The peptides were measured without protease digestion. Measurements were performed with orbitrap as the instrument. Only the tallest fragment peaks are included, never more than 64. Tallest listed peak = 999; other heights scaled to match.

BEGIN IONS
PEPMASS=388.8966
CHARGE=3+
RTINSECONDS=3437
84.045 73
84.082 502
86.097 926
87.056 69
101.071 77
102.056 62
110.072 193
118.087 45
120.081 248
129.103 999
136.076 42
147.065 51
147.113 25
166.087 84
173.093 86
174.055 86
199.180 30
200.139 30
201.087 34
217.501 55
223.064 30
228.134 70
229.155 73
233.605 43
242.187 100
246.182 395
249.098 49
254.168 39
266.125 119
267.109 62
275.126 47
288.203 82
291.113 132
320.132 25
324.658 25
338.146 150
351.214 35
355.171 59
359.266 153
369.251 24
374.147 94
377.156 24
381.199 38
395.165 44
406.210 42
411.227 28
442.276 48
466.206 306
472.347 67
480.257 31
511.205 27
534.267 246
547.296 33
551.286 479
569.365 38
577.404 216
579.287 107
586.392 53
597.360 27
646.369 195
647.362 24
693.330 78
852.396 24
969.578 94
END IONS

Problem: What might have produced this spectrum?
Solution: AEHQINLIKV (99%)

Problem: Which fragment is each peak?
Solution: 118.087 (y1+), 246.182 (y2+), 359.266 (y3+), 472.347 (y4+), 586.392 (y5+), 201.087 (b2+), 338.146 (b3+), 466.206 (b4+), 233.605 (b4++), 579.287 (b5+), 693.330 (b6+), 229.155 (y2-NH3+), 569.365 (y5-NH3+), 320.132 (b3-H2O+), 173.093 (a2+), 377.156 (internal EHQ-H2O), 395.165 (internal EHQ), 84.045 (immonium E-H2O), 84.082 (immonium K-NH3), 86.097 (immonium L/I), 87.056 (immonium N), 101.071 (immonium Q), 102.056 (immonium E), 110.072 (immonium H)

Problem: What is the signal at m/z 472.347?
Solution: At m/z 472.347 the ion is y4+, which denotes the last 4 residues (LIKV), charge 1+.

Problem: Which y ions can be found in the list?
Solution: y1, y2, y3, y4 and y5.

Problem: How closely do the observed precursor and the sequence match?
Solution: Error +1.5 ppm vs. calculated m/z 388.8960.

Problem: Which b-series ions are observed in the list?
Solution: b2, b3, b4, b5 and b6.